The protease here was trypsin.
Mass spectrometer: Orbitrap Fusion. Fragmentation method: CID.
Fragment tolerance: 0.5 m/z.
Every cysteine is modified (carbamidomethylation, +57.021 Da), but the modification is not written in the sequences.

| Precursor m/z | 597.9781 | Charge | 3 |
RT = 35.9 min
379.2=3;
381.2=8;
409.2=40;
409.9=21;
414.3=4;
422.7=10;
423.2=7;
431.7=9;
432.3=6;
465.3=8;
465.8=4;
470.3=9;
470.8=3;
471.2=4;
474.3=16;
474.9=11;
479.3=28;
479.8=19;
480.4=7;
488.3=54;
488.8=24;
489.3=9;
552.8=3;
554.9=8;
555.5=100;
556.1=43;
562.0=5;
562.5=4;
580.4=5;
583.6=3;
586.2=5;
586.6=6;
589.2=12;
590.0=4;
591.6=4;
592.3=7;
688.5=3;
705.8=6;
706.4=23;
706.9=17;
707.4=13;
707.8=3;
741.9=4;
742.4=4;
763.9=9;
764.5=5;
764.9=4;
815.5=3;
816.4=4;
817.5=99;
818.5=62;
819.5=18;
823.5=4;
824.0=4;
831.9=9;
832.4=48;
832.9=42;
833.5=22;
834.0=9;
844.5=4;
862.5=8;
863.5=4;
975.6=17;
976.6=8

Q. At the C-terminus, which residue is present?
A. The residue is lysine (K).

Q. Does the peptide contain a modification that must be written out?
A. No, there is none to report.

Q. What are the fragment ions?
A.
m/z 817.5: y6
m/z 409.2: y6²⁺
m/z 552.8: y9²⁺ +SSI
m/z 706.4: y12²⁺ +PPL
m/z 763.9: y13²⁺ +D
m/z 832.4: y14²⁺ +H
m/z 555.5: y14³⁺
m/z 381.2: b3 +KHD
m/z 688.5: b6 +PPL
m/z 862.5: b8 +SS
m/z 431.7: b8²⁺
m/z 975.6: b9 +I
m/z 488.3: b9²⁺
m/z 741.9: b13²⁺
m/z 479.3: b9-H2O²⁺
m/z 818.5: y6+i
m/z 863.5: b8+i
m/z 976.6: b9+i

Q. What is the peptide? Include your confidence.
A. KHDPPLSSIPCLHYK
Confidence: very high, 99%
Close rivals: none in contention

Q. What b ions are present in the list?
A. b3, b6, b8, b9 and b13.

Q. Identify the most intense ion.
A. The signal at m/z 555.5 corresponds to y14³⁺, namely the last 14 residues (HDPPLSSIPCLHYK), charge 3+.

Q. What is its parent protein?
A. Microprocessor complex subunit DGCR8 (DGCR8, Q8WYQ5), residues 342 to 356.